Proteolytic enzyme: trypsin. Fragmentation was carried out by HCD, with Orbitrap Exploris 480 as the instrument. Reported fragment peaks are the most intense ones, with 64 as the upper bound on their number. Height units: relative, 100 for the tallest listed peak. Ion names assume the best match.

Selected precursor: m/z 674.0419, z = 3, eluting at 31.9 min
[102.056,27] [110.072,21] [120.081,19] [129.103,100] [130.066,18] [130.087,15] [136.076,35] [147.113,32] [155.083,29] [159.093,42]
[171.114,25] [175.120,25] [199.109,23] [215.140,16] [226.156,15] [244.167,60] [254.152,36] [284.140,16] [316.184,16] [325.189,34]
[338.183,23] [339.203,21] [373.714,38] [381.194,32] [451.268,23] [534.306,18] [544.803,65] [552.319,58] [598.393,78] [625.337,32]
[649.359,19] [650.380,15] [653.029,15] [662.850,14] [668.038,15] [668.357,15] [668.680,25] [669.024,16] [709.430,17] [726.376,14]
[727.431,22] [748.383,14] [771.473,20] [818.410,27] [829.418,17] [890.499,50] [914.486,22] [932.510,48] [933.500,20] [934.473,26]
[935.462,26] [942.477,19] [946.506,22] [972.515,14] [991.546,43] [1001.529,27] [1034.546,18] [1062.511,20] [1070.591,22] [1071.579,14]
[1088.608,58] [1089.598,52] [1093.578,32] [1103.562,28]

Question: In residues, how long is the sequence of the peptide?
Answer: It contains 17 residues.

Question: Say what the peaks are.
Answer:
m/z 147.113: y1
m/z 598.393: y5
m/z 727.431: y6
m/z 890.499: y7
m/z 991.546: y8
m/z 1088.608: y9
m/z 544.803: y9²⁺
m/z 338.183: b3
m/z 451.268: b4
m/z 552.319: b5
m/z 649.359: b6
m/z 325.189: b6²⁺
m/z 373.714: b7²⁺
m/z 932.510: b8
m/z 129.103: y1-H2O
m/z 130.087: y1-NH3
m/z 709.430: y6-H2O
m/z 1070.591: y9-H2O
m/z 1071.579: y9-NH3
m/z 726.376: y12-NH3²⁺
m/z 534.306: b5-H2O
m/z 316.184: b6-H2O²⁺
m/z 914.486: b8-H2O
m/z 668.038: parent-H2O³⁺
m/z 668.357: parent-NH3³⁺
m/z 171.114: int TP-CO
m/z 199.109: int TP
m/z 215.140: int LT
m/z 284.140: int PW
m/z 339.203: int PLQ
m/z 381.194: int PPW
m/z 102.056: E immonium
m/z 110.072: H immonium
m/z 136.076: Y immonium
m/z 159.093: W immonium

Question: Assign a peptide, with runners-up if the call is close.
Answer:
  LSHLTPPWPTYEPLQIK, high, 99%